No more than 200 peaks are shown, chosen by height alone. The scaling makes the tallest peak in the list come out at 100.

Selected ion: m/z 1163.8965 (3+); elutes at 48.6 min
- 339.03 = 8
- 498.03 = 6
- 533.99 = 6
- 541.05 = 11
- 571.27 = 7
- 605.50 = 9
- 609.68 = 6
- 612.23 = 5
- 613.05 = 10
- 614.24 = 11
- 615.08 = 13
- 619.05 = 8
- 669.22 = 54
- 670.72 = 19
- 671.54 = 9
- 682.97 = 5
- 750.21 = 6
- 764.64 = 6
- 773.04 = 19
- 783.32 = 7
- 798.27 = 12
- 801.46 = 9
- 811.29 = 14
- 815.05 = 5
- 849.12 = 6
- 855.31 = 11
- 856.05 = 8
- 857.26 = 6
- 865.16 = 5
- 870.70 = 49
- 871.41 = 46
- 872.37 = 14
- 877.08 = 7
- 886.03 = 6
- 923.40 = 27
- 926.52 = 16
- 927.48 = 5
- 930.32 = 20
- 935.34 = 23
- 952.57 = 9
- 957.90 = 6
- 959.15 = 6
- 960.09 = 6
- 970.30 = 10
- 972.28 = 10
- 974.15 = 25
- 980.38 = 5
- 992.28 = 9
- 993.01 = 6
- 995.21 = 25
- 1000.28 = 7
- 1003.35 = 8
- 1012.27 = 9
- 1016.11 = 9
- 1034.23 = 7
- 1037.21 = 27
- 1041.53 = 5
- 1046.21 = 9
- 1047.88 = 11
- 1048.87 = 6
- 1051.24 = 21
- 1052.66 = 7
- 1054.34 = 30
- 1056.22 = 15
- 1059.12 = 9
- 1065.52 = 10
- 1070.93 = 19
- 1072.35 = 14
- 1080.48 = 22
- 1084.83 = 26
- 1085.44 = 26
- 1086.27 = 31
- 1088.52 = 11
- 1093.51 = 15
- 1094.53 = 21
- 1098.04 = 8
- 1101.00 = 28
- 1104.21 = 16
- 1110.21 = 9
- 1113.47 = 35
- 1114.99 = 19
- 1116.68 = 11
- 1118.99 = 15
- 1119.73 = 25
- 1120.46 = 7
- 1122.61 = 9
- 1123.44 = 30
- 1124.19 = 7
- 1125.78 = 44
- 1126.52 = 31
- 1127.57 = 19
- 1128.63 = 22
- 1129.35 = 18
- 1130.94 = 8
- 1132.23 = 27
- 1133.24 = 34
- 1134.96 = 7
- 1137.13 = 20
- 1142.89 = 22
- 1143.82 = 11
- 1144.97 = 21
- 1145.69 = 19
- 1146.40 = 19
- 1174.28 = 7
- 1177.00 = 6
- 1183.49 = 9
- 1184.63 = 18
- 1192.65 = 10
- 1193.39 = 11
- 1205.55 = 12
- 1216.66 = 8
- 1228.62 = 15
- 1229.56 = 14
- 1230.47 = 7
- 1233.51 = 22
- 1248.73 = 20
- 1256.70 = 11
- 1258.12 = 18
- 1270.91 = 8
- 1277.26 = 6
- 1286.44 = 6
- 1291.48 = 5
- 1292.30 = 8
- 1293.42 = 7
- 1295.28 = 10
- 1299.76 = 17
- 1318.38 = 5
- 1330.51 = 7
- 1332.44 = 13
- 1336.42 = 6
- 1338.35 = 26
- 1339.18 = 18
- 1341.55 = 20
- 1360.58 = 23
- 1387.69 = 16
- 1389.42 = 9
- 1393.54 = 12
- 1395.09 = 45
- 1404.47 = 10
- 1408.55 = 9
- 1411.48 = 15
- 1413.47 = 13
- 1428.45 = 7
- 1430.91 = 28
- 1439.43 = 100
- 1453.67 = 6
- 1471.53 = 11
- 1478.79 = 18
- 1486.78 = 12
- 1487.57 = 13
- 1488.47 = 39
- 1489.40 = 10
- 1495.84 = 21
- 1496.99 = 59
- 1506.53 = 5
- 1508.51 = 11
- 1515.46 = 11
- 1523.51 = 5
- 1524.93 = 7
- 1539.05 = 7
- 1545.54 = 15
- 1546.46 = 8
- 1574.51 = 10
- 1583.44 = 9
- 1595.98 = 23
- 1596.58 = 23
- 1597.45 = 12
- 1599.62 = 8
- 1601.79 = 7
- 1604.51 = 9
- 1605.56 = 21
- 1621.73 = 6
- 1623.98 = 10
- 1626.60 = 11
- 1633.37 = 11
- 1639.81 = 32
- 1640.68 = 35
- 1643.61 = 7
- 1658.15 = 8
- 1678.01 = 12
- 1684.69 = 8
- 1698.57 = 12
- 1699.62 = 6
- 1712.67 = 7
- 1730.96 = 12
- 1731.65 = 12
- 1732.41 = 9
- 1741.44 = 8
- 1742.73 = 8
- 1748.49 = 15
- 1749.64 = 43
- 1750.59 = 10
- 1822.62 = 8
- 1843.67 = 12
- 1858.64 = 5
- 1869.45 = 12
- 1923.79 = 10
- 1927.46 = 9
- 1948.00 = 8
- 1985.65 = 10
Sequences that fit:
  IPSTVDSNYQQSSVNQPVNAMSSQAAN(deam)ARPTPK with an M+1 precursor - 0.75
  IPSTVDSNYQQSSVNQPVNAMSSQ(deam)AAN(deam)ARPTPK - 0.05
  IPSTVDSNYQQSSVNQPVN(deam)AMSSQAAN(deam)ARPTPK - 0.05
  something else - 0.15
Neutral mass: 3488.668 Da (M+1 peak)
Peaks accounted for for the leading candidate:
* 498.03 = b5
* 571.27 = y11^2+
* 613.05 = b6
* 669.22 = y6
* 855.31 = y8
* 870.70 = y17^2+
* 923.40 = b17^2+
* 1041.53 = y20^2+
* 1054.34 = y10
* 1065.52 = b20^2+
* 1084.83 = y21^2+
* 1123.44 = y11-H2O
* 1125.78 = y32^3+
* 1128.63 = y22^2+
* 1130.94 = b21^2+
* 1192.65 = y23^2+
* 1228.62 = y12
* 1229.56 = y12 iso1
* 1233.51 = b11
* 1256.70 = y24^2+
* 1338.35 = y25^2+
* 1341.55 = y13-H2O
* 1395.09 = y26^2+
* 1488.47 = b14-H2O
* 1489.40 = b14-H2O iso1
* 1506.53 = b14
* 1545.54 = y29^2+
* 1639.81 = y31^2+
* 1643.61 = y16

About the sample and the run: The digest was prepared with trypsin. Ion dissociation was performed by CID. Fragments were measured at unit resolution, so match them within 0.5 m/z.